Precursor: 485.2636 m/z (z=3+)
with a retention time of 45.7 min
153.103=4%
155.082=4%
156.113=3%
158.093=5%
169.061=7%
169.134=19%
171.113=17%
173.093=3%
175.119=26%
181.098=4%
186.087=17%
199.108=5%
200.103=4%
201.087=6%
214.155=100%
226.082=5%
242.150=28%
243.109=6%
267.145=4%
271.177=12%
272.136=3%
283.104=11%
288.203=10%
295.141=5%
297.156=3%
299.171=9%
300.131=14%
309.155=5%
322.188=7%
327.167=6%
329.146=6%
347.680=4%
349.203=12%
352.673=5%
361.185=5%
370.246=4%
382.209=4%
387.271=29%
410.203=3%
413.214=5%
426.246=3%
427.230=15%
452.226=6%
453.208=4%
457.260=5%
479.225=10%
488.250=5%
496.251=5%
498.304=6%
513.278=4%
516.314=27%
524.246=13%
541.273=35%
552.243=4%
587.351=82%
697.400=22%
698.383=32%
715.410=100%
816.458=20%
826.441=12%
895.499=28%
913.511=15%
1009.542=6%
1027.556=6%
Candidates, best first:
* (+57.02)-ALGQNPTQAEVLR | 0.70
* something else | 0.30
Explained peaks:
153.103=4% [?]
155.082=4% [?]
156.113=3% [?]
158.093=5% [y1-NH3+]
169.061=7% [?]
169.134=19% [?]
171.113=17% [int LG]
173.093=3% [int AE-CO]
175.119=26% [y1+]
181.098=4% [int PT-H2O]
186.087=17% [int GQ]
199.108=5% [int PT]
200.103=4% [int QA]
201.087=6% [int AE]
214.155=100% [a2+]
226.082=5% [?]
242.150=28% [b2+]
243.109=6% [int QN]
267.145=4% [?]
271.177=12% [a3+]
272.136=3% [?]
283.104=11% [?]
288.203=10% [y2+]
295.141=5% [?]
297.156=3% [?]
299.171=9% [b3+]
300.131=14% [int GQN]
309.155=5% [int PTQ-H2O]
322.188=7% [?]
327.167=6% [int PTQ]
329.146=6% [int QAE]
347.680=4% [?]
349.203=12% [y6-H2O++]
352.673=5% [?]
361.185=5% [?]
370.246=4% [y3-NH3+]
382.209=4% [?]
387.271=29% [y3+]
410.203=3% [b4-NH3+]
413.214=5% [int LGQN]
426.246=3% [?]
427.230=15% [b4+]
452.226=6% [?]
453.208=4% [?]
457.260=5% [y8++]
479.225=10% [?]
488.250=5% [?]
496.251=5% [?]
498.304=6% [y4-H2O+]
513.278=4% [a5+]
516.314=27% [y4+]
524.246=13% [b5-NH3+]
541.273=35% [b5+]
552.243=4% [?]
587.351=82% [y5+]
697.400=22% [y6-H2O+]
698.383=32% [y6-NH3+]
715.410=100% [y6+]
816.458=20% [y7+]
826.441=12% [?]
895.499=28% [y8-H2O+]
913.511=15% [y8+]
1009.542=6% [y9-H2O+]
1027.556=6% [y9+]

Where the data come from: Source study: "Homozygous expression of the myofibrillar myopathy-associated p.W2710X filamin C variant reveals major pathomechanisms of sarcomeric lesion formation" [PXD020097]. Source species: Mus musculus. Laser microdissection of type I and II soleus fiber sarcoplasm; formic acid lysis, reduction/alkylation, tryptic digestion; ~200 ng peptides on UltiMate 3000 nano LC coupled to Q Exactive, label-free DDA; Mascot search, spectral counting. Protease used: trypsin. Spectra from Q Exactive.